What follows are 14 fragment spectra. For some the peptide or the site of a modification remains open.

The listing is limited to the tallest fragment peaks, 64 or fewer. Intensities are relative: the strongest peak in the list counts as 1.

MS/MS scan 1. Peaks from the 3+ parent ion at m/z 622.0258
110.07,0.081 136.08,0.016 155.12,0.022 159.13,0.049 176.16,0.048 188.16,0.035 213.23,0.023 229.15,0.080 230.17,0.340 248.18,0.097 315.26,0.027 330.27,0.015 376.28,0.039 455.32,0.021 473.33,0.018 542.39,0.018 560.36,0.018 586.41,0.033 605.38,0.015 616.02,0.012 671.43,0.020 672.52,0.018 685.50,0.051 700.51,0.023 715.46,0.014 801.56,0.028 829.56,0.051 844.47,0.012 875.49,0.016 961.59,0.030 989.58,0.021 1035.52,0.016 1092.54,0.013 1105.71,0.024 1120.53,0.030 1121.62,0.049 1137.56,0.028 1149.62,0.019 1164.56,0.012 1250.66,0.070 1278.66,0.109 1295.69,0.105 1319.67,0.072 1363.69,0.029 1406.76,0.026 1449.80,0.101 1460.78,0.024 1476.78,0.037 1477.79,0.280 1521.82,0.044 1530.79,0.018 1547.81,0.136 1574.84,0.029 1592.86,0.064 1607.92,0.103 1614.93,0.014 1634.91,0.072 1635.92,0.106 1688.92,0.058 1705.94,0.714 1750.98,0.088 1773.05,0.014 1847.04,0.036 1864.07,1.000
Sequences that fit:
1. (+229.16)-LK(+229.16)EC(+57.02)C(+57.02)EK(+229.16)PL 90%
Share of listed intensity explained: 46%; Backbone bonds with an ion: 7 of 8; Protein match: Albumin (ALB, P02768); Precursor neutral mass: 1863.056 Da; Order not shown by the fragments: P8-L9
Assigned peaks: 229.15: y2; 586.41: y3; 715.46: y4; 875.49: y5; 1035.52: y6; 1164.56: y7; 1521.82: y8; 700.51: b2; 829.56: b3; 989.58: b4; 1149.62: b5; 1278.66: b6; 1635.92: b7; 315.26: a1; 672.52: a2; 801.56: a3; 961.59: a4; 1121.62: a5; 1250.66: a6; 1607.92: a7; 616.02: p-H2O^3; 1864.07: p; 230.17: whole tag

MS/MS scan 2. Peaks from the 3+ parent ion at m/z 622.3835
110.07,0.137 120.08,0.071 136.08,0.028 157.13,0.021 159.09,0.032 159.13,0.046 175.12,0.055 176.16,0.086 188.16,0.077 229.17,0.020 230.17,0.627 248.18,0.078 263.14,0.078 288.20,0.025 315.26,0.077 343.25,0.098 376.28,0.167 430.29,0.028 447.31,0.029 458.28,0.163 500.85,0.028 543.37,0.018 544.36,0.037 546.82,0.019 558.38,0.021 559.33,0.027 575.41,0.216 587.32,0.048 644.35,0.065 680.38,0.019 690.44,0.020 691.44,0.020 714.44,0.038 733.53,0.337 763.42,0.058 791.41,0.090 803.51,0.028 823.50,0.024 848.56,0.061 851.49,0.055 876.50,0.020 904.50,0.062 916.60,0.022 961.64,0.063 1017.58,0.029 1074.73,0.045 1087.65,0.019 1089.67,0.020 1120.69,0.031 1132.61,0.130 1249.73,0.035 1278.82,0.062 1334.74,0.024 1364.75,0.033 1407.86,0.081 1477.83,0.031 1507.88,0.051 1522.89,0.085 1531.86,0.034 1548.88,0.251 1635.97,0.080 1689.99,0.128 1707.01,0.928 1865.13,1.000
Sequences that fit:
1. (+229.16)-LDEGFLLDK(+229.16)K(+229.16) 99%
Share of listed intensity explained: 54%; Backbone bonds with an ion: 9 of 9; Protein match: T-complex protein 1 subunit beta (CCT2, P78371); Precursor neutral mass: 1864.129 Da; Order not shown by the fragments: none
Assigned peaks: 376.28: y1; 733.53: y2; 848.56: y3; 961.64: y4; 1074.73: y5; 1278.82: y7; 1407.86: y8; 1522.89: y9; 343.25: b1; 458.28: b2; 587.32: b3; 644.35: b4; 791.41: b5; 904.50: b6; 1017.58: b7; 1132.61: b8; 315.26: a1; 430.29: a2; 559.33: a3; 763.42: a5; 876.50: a6; 1865.13: p; 120.08: immonium F; 230.17: whole tag

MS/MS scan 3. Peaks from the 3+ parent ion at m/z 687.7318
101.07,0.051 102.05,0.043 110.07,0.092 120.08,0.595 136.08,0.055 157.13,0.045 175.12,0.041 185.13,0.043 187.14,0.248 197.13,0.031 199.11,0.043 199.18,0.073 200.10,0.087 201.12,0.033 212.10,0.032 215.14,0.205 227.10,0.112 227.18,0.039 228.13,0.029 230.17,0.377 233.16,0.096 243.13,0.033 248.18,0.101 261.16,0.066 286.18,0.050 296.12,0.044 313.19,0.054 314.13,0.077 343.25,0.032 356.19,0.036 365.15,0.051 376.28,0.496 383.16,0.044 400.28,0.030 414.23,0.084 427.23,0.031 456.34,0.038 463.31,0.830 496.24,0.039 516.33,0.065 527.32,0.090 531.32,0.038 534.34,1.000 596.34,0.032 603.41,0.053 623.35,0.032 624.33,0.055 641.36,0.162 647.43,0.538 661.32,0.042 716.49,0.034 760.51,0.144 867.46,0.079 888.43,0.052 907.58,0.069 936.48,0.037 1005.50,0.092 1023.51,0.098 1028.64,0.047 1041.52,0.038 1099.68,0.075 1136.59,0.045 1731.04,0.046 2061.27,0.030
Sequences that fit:
1. TLAQLNPESSLFIIASK(+229.16) 99%
Share of listed intensity explained: 86%; Backbone bonds with an ion: 13 of 16; Protein match: Glucose-6-phosphate isomerase (GPI, P06744); Precursor neutral mass: 2060.174 Da; Order not shown by the fragments: T1-L2, P7-E8
Assigned peaks: 376.28: y1; 463.31: y2; 534.34: y3; 647.43: y4; 760.51: y5; 907.58: y6; 215.14: b2; 286.18: b3; 414.23: b4; 527.32: b5; 641.36: b6; 867.46: b8; 1041.52: b10; 516.33: y3-H2O; 197.13: b2-H2O; 623.35: b6-H2O; 624.33: b6-NH3; 936.48: b9-H2O; 1023.51: b10-H2O; 1136.59: b11-H2O; 187.14: a2; 157.13: internal LA-CO; 185.13: internal LA; 199.11: internal PE-CO; 199.18: internal II-CO; 200.10: internal AQ; 201.12: internal SL; 212.10: internal NP; 227.10: internal PE; 227.18: internal II; 228.13: internal LN; 233.16: internal LF-CO; 261.16: internal LF; 296.12: internal PES-H2O; 313.19: internal LAQ; 314.13: internal PES; 356.19: internal QLN; 427.23: internal AQLN; 661.32: internal PESSLF; 101.07: immonium Q; 102.05: immonium E; 120.08: immonium F; 230.17: whole tag

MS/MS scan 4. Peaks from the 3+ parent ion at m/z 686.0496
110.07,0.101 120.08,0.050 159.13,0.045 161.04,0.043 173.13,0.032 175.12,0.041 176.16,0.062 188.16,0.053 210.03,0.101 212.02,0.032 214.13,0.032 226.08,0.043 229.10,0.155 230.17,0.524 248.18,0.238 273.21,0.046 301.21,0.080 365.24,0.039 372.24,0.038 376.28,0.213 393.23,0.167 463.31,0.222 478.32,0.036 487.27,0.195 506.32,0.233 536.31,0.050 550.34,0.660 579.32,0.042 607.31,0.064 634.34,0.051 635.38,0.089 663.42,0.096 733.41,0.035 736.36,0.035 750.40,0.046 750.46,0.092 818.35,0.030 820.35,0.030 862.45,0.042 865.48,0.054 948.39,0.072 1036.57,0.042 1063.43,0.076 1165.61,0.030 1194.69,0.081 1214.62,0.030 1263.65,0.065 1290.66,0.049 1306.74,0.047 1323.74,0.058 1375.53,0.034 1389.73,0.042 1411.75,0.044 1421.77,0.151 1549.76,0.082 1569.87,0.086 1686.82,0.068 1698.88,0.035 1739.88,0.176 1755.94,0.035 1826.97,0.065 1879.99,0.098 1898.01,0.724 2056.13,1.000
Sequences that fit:
1. (+229.16)-AADFVESK(+229.16)DVC(+57.02)K(+229.16) 99%
Share of listed intensity explained: 39%; Backbone bonds with an ion: 10 of 11; Protein match: Albumin (ALB, P02768); Precursor neutral mass: 2055.127 Da; Order not shown by the fragments: S7-K8
Assigned peaks: 376.28: y1; 536.31: y2; 635.38: y3; 750.40: y4; 1194.69: y6; 1323.74: y7; 1569.87: y9; 1755.94: y11; 301.21: b1; 372.24: b2; 487.27: b3; 634.34: b4; 733.41: b5; 862.45: b6; 1306.74: b8; 1421.77: b9; 273.21: a1; 2056.13: p; 120.08: immonium F; 230.17: whole tag

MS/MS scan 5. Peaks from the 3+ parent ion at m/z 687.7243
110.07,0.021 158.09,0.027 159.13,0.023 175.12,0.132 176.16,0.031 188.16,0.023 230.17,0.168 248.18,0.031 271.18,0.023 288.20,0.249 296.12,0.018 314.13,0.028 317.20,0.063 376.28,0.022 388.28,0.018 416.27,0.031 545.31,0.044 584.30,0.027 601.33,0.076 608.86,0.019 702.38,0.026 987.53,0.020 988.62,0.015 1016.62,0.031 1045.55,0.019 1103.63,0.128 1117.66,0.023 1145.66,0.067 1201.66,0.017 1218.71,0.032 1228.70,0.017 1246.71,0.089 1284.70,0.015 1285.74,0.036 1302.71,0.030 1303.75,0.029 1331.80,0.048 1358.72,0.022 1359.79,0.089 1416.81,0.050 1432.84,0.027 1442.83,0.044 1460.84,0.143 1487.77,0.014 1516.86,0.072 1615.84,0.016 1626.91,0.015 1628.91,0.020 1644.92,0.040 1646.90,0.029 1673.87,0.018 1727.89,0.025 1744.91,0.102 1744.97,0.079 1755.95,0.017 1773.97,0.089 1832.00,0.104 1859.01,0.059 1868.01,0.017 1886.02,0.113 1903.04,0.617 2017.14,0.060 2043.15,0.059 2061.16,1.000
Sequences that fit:
1. (+229.16)-SVEGGK(+229.16)ETLTPSELR 99%
Share of listed intensity explained: 62%; Backbone bonds with an ion: 11 of 14; Protein match: Protein S100-A14 (S100A14, Q9HCY8); Precursor neutral mass: 2060.151 Da; Order not shown by the fragments: G4-K6, P11-S12
Assigned peaks: 175.12: y1; 288.20: y2; 601.33: y5; 702.38: y6; 1045.55: y9; 1516.86: y12; 1744.97: y14; 317.20: b1; 416.27: b2; 545.31: b3; 1016.62: b6; 1145.66: b7; 1246.71: b8; 1359.79: b9; 1460.84: b10; 1644.92: b12; 1773.97: b13; 158.09: y1-NH3; 271.18: y2-NH3; 584.30: y5-NH3; 1228.70: b8-H2O; 1442.83: b10-H2O; 1626.91: b12-H2O; 1755.95: b13-H2O; 388.28: a2; 988.62: a6; 1117.66: a7; 1218.71: a8; 1331.80: a9; 1432.84: a10; 2061.16: p; 296.12: internal PSE-H2O; 314.13: internal PSE; 230.17: whole tag

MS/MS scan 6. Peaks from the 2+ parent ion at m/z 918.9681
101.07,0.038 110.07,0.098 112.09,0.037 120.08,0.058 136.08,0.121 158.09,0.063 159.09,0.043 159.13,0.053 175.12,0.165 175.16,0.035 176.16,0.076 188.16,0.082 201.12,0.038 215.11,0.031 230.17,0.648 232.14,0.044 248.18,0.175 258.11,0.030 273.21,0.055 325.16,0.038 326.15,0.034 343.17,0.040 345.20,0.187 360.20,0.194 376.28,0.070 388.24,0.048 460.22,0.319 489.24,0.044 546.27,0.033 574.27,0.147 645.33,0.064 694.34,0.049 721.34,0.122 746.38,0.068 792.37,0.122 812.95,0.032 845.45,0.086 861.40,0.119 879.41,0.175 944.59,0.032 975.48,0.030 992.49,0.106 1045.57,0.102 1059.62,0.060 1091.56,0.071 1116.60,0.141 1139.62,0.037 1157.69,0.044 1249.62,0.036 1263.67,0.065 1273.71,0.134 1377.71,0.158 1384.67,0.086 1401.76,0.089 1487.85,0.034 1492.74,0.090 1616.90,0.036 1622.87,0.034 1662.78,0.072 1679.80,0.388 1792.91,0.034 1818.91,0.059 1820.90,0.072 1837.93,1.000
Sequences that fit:
1. (+229.16)-DDNFASIVTGVEQGR 99%
Share of listed intensity explained: 53%; Backbone bonds with an ion: 14 of 14; Protein match: Potassium-transporting ATPase alpha chain 1 (ATP4A, P20648); Precursor neutral mass: 1835.922 Da; Order not shown by the fragments: none
Assigned peaks: 175.12: y1; 232.14: y2; 360.20: y3; 489.24: y4; 645.33: y6; 746.38: y7; 845.45: y8; 1045.57: y10; 1116.60: y11; 1263.67: y12; 1377.71: y13; 1492.74: y14; 345.20: b1; 460.22: b2; 574.27: b3; 721.34: b4; 792.37: b5; 879.41: b6; 992.49: b7; 1091.56: b8; 1249.62: b10; 158.09: y1-NH3; 215.11: y2-NH3; 343.17: y3-NH3; 861.40: b6-H2O; 546.27: a3; 201.12: internal SI; 258.11: internal EQ; 101.07: immonium Q; 112.09: immonium R-NH3; 120.08: immonium F; 230.17: whole tag

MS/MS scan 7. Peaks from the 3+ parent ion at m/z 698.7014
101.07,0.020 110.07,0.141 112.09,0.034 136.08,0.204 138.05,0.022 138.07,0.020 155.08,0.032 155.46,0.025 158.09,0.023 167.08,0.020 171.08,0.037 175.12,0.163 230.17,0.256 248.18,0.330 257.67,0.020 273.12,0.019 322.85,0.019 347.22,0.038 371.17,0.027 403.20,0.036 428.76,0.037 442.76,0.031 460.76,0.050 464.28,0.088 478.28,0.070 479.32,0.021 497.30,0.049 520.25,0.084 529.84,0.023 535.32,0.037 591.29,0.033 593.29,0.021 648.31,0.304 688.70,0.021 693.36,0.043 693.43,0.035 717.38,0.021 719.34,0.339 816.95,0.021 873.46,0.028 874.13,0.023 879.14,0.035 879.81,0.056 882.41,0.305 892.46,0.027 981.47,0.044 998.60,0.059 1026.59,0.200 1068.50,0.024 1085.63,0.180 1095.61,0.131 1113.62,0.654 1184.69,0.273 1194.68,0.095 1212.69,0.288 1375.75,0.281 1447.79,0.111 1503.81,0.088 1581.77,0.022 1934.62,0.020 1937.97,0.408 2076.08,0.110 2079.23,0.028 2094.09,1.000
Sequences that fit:
1. (+229.16)-GARPVSSAASVYAGAGGSGSR 99%
Share of listed intensity explained: 73%; Backbone bonds with an ion: 11 of 20; Protein match: Keratin, type I cytoskeletal 18 (KRT18, P05783); Precursor neutral mass: 2093.082 Da; Order not shown by the fragments: G1-R3, P4-S7, G16-S20
Assigned peaks: 175.12: y1; 520.25: y6; 591.29: y7; 648.31: y8; 719.34: y9; 882.41: y10; 981.47: y11; 1068.50: y12; 257.67: b3^2; 442.76: b7^2; 478.28: b8^2; 1026.59: b9; 1113.62: b10; 1212.69: b11; 1375.75: b12; 1503.81: b14; 158.09: y1-NH3; 497.30: b3-NH3; 693.43: b5-NH3; 347.22: b5-NH3^2; 1095.61: b10-H2O; 1194.68: b11-H2O; 998.60: a9; 1085.63: a10; 1184.69: a11; 2094.09: p; 273.12: internal AGGS; 112.09: immonium R-NH3; 136.08: immonium Y; 230.17: whole tag

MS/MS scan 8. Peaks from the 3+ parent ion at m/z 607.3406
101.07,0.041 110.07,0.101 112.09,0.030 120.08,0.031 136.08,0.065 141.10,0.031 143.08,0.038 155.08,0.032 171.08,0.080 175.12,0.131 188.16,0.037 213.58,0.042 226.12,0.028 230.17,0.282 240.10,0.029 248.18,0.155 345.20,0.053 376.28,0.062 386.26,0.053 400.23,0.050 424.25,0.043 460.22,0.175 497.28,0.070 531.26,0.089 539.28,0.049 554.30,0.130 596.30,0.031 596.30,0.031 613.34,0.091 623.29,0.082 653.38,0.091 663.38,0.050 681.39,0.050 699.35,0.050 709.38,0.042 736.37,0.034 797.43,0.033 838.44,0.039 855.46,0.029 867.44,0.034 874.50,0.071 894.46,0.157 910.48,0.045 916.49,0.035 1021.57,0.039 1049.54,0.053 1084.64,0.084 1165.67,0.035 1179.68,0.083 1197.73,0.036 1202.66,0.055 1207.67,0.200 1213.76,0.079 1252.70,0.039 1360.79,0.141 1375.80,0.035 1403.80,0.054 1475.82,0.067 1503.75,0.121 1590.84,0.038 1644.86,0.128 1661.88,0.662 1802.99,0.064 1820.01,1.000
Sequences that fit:
1. (+229.16)-DDYLGGK(+229.16)PVQNR 99%
Share of listed intensity explained: 45%; Backbone bonds with an ion: 7 of 11; Protein match: Scinderin (SCIN, Q9Y6U3); Precursor neutral mass: 1819.000 Da; Order not shown by the fragments: G5-K7, P8-V9, Q10-N11
Assigned peaks: 175.12: y1; 613.34: y5; 1084.64: y8; 1197.73: y9; 1360.79: y10; 1475.82: y11; 345.20: b1; 460.22: b2; 623.29: b3; 736.37: b4; 1207.67: b7; 1403.80: b9; 1179.68: a7; 1375.80: a9; 1820.01: p; 101.07: immonium Q; 112.09: immonium R-NH3; 136.08: immonium Y; 230.17: whole tag

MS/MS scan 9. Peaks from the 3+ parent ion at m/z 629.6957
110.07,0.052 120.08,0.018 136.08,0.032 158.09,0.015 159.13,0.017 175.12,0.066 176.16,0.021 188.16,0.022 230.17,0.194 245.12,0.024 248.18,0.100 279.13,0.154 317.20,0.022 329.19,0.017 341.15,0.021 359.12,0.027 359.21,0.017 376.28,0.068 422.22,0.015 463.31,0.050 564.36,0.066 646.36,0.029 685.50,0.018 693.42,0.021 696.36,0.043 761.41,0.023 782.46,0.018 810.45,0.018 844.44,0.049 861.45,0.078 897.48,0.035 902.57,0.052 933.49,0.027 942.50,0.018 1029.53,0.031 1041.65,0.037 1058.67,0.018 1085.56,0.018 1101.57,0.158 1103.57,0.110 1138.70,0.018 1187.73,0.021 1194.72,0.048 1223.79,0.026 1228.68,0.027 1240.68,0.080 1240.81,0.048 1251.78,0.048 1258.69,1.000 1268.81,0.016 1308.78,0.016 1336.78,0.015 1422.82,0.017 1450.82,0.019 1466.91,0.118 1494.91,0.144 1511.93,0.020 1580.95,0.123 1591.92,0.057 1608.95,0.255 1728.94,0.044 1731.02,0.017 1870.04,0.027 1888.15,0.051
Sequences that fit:
1. (+229.16)-VK(+229.16)TDRPLPENPY 75%
2. something unlisted 25%
Precursor neutral mass: 1886.065 Da
Assigned peaks: 279.13: y2; 902.57: b4; 1058.67: b5; 1268.81: b7; 1494.91: b9; 1608.95: b10; 1041.65: b5-NH3; 1138.70: b6-NH3; 1251.78: b7-NH3; 1591.92: b10-NH3; 1240.81: a7; 1466.91: a9; 1580.95: a10; 341.15: internal PEN; 136.08: immonium Y; 230.17: whole tag

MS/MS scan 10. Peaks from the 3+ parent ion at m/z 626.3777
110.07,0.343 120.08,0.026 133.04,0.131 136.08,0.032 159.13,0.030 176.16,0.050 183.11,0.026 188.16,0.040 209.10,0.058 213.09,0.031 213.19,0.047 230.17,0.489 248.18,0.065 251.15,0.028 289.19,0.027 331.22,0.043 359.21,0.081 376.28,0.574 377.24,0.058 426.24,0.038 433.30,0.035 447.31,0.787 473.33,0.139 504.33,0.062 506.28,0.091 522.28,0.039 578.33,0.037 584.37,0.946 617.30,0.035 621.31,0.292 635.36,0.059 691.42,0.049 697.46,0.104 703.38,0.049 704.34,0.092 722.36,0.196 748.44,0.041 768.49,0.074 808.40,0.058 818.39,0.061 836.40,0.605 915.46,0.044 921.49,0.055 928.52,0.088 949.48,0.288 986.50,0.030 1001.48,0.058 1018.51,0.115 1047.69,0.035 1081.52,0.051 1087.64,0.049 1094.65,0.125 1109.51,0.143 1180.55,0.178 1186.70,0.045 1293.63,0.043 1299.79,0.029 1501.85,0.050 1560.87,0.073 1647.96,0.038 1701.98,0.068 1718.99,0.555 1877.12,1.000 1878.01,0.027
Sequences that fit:
1. (+229.16)-EEEIK(+229.16)VLSDK(+229.16) 75%
2. something unlisted 25%
Precursor neutral mass: 1876.111 Da
Assigned peaks: 376.28: y1; 578.33: y3; 691.42: y4; 359.21: b1; 617.30: b3; 1087.64: b5; 1186.70: b6; 1299.79: b7; 1501.85: b9; 331.22: a1; 1877.12: p; 230.17: whole tag

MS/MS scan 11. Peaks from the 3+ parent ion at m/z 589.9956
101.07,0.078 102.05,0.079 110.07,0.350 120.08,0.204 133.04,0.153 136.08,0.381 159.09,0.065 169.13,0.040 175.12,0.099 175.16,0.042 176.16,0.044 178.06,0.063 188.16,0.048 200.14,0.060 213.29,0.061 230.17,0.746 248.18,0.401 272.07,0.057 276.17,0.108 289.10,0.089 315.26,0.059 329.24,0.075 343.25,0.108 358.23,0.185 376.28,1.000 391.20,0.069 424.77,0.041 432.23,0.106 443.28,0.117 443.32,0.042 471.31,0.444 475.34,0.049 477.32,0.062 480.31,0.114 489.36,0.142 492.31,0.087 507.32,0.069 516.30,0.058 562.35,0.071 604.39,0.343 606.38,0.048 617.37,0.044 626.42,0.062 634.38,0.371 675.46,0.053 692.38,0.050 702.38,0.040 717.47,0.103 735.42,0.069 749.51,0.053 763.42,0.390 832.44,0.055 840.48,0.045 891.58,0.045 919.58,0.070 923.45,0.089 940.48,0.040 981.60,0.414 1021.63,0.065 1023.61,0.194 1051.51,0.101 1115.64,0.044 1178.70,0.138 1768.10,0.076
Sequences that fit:
1. (+229.16)-QLYEC(+57.02)QLIDK(+229.16) 95%
Share of listed intensity explained: 51%; Backbone bonds with an ion: 8 of 9; Protein match: Desmoplakin (DSP, P15924); Precursor neutral mass: 1766.965 Da; Order not shown by the fragments: I8-D9
Assigned peaks: 376.28: y1; 604.39: y3; 717.47: y4; 358.23: b1; 471.31: b2; 634.38: b3; 763.42: b4; 923.45: b5; 1051.51: b6; 443.32: a2; 606.38: a3; 735.42: a4; 101.07: immonium Q; 102.05: immonium E; 133.04: immonium C(cam); 136.08: immonium Y; 230.17: whole tag

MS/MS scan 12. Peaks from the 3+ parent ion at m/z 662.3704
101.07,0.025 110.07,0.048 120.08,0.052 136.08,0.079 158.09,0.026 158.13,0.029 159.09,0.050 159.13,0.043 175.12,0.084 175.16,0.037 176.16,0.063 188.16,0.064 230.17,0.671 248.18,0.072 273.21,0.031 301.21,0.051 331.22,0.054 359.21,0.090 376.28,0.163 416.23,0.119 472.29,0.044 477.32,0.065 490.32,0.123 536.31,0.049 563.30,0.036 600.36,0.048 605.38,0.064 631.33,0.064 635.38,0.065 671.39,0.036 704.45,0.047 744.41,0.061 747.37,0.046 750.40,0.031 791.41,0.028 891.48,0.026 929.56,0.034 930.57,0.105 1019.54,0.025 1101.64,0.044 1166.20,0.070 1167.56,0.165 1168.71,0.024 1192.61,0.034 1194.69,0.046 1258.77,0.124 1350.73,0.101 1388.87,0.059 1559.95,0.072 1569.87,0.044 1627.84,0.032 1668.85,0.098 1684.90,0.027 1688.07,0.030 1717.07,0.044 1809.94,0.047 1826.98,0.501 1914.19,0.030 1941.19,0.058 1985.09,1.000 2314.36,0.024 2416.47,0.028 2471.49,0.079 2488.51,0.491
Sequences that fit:
1. (+229.16)-ADFVESK(+229.16)DVC(+57.02)K(+229.16) 90%
Share of listed intensity explained: 41%; Backbone bonds with an ion: 8 of 10; Protein match: Albumin (ALB, P02768); Precursor neutral mass: 1984.089 Da; Order not shown by the fragments: V4-E5, S6-K7
Assigned peaks: 376.28: y1; 536.31: y2; 635.38: y3; 750.40: y4; 1194.69: y6; 1569.87: y9; 1684.90: y10; 301.21: b1; 416.23: b2; 563.30: b3; 791.41: b5; 1350.73: b8; 273.21: a1; 1985.09: p; 120.08: immonium F; 230.17: whole tag

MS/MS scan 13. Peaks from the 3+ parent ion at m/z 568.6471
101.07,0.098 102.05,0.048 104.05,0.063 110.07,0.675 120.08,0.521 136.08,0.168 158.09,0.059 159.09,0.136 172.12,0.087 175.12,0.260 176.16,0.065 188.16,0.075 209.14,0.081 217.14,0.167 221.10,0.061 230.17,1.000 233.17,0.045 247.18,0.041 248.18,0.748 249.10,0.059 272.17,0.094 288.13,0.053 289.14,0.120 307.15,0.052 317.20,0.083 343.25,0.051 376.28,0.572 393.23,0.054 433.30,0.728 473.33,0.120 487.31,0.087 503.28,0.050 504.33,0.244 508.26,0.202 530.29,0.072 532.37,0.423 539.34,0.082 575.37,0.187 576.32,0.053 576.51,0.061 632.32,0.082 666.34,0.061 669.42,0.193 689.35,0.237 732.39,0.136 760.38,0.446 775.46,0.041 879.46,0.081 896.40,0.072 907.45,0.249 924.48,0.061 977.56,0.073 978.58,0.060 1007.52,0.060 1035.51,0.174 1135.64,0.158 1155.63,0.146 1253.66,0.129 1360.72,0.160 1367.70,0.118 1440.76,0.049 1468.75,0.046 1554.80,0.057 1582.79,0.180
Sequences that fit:
1. (+229.16)-SWEGAFQHVGK(+229.16) 99%
Share of listed intensity explained: 55%; Backbone bonds with an ion: 10 of 10; Protein match: Elongation factor 1-gamma (EEF1G, P26641); Precursor neutral mass: 1702.919 Da; Order not shown by the fragments: none
Assigned peaks: 376.28: y1; 433.30: y2; 532.37: y3; 669.42: y4; 317.20: b1; 503.28: b2; 632.32: b3; 689.35: b4; 760.38: b5; 907.45: b6; 1035.51: b7; 732.39: a5; 879.46: a6; 1007.52: a7; 101.07: immonium Q; 102.05: immonium E; 110.07: immonium H; 120.08: immonium F; 159.09: immonium W; 230.17: whole tag

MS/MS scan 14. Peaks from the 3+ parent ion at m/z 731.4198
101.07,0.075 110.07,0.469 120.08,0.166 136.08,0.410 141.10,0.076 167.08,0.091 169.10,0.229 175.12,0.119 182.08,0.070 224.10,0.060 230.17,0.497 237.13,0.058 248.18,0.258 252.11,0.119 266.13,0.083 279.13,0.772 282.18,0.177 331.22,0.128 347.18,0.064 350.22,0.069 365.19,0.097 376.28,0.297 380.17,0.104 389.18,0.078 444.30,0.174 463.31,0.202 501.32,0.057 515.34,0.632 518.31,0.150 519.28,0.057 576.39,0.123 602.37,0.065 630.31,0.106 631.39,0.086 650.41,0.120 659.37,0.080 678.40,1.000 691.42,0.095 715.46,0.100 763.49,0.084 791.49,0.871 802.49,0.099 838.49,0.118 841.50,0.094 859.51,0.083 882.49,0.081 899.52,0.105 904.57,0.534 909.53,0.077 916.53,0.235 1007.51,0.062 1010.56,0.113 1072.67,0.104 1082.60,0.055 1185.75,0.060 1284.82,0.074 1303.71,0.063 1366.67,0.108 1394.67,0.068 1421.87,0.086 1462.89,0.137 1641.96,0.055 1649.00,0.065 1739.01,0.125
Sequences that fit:
1. (+229.16)-TLAYLLPAIVHINHQPY 99%
Share of listed intensity explained: 68%; Backbone bonds with an ion: 13 of 16; Protein match: Probable ATP-dependent RNA helicase DDX17 (DDX17, Q92841); Precursor neutral mass: 2191.238 Da; Order not shown by the fragments: P7-A8, I12-N13, H14-Q15
Assigned peaks: 182.08: y1; 279.13: y2; 1007.51: y8; 331.22: b1; 444.30: b2; 515.34: b3; 678.40: b4; 791.49: b5; 904.57: b6; 1072.67: b8; 1185.75: b9; 1284.82: b10; 1421.87: b11; 1649.00: b13; 389.18: y3-H2O; 650.41: a4; 763.49: a5; 141.10: internal PA-CO; 169.10: internal PA; 237.13: internal VH; 252.11: internal NH; 266.13: internal HQ; 282.18: internal LPA; 350.22: internal IVH; 365.19: internal HIN; 380.17: internal NHQ; 518.31: internal PAIVH; 631.39: internal PAIVHI; 101.07: immonium Q; 110.07: immonium H; 136.08: immonium Y; 230.17: whole tag

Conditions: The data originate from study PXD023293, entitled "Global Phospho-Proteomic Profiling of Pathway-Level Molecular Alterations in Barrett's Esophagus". This one is from Homo sapiens. Protein digestion was performed with trypsin. Acquisition instrument: Q Exactive HF-X. These are deconvoluted peaks, so an ion of higher charge, the precursor included, can appear at its 1+ m/z.